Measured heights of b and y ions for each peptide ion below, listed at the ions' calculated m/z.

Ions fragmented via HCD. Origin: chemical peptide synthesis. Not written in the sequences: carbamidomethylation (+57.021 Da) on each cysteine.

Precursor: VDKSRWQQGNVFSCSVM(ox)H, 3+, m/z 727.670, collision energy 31
156.077 100 y1
215.103 11 b2
303.112 35 y2
325.125 2 y5++
343.198 2 b3
402.181 7 y3
430.230 2 b4
442.175 4 y7++
450.738 5 b7++
489.213 15 y4
514.767 8 b8++
543.278 8 b9++
600.299 38 b10++
649.243 10 y5
649.834 18 b11++
723.368 7 b12++
736.275 29 y6
766.884 3 b13++
772.410 3 b6
883.344 35 y7
890.415 3 b15++
900.469 12 b7
982.412 7 y8
983.954 3 y16++
1028.527 6 b8
1041.468 4 y17++
1085.549 7 b9
1153.476 5 y10
1199.592 11 b10

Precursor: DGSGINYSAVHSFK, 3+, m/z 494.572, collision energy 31
147.113 22 y1
173.056 50 b2
259.640 7 y4++
260.088 14 b3
294.181 11 y2
309.174 3 y5++
317.109 11 b4
344.692 7 y6++
381.213 34 y3
388.208 13 y7++
469.740 28 y8++
518.272 62 y4
526.762 51 y9++
583.304 9 y10++
611.814 20 y11++
617.341 26 y5
655.330 9 y12++
688.378 54 y6
775.410 100 y7
938.473 38 y8
1052.516 33 y9

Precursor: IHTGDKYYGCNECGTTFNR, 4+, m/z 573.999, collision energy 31
175.119 18 y1
218.619 2 y3++
251.150 92 b2
269.143 8 y4++
289.162 24 y2
319.666 2 y5++
352.198 14 b3
408.206 4 b7++
409.219 2 b4
428.193 5 y7++
436.230 77 y3
480.207 5 b12+++
489.738 10 b8++
518.248 11 b9++
524.246 8 b5
537.278 100 y4
586.240 2 b15+++
598.264 15 b10++
638.326 30 y5
652.341 8 b6
655.285 25 b11++
695.347 77 y6
719.806 24 b12++
799.822 3 b13++
815.405 4 b7
828.333 3 b14++
855.378 22 y7
978.468 4 b8

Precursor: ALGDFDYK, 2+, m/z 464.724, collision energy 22
147.113 2 y1
185.128 45 b2
242.150 3 b3
310.176 12 y2
357.177 2 b4
425.203 1 y3
429.206 14 y7++
572.271 6 y4
619.272 2 b6
687.298 3 y5
744.320 100 y6
857.404 4 y7

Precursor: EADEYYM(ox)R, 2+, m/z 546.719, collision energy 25
175.119 10 y1
201.087 12 b2
316.114 6 b3
322.154 30 y2
324.644 5 y4++
389.165 2 y5++
445.157 4 b4
446.679 6 y6++
482.197 3 y7++
485.218 100 y3
608.220 2 b5
648.281 91 y4
777.324 21 y5
892.351 40 y6
963.388 4 y7

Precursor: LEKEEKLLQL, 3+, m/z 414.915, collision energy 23
132.102 100 y1
243.134 90 b2
260.160 9 y2
379.208 5 b6++
435.750 29 b7++
436.758 3 y7++
492.292 83 b8++
500.271 19 b4
500.806 52 y8++
556.322 95 b9++
565.327 48 y9++
743.466 2 y6
757.409 12 b6
870.493 28 b7
872.509 5 y7

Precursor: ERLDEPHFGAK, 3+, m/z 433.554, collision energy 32
147.113 29 y1
218.150 9 y2
275.171 23 y3
280.153 17 y5++
286.151 6 b2
322.156 2 b5++
328.679 49 y6++
370.682 2 b6++
399.235 3 b3
422.240 51 y4
439.212 61 b7++
507.256 1 y9++
512.746 11 b8++
514.262 89 b4
541.257 40 b9++
559.299 31 y5
576.775 12 b10++
585.307 1 y10++
643.305 100 b5
656.352 9 y6
740.357 33 b6
877.416 10 b7
900.421 1 y8

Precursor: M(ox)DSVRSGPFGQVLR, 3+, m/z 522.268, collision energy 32
175.119 26 y1
263.070 16 b2
288.203 13 y2
303.139 2 b5++
350.102 3 b3
375.166 7 b7++
387.271 24 y3
408.740 11 y7++
423.692 4 b8++
497.227 2 b9++
515.330 20 y4
525.737 1 b10++
558.817 17 y10++
572.352 77 y5
608.352 43 y11++
639.301 2 b12++
651.867 100 y12++
709.381 75 y13++
719.420 32 y6
749.325 19 b7
816.473 9 y7
873.494 4 y8
960.526 6 y9
1050.467 1 b10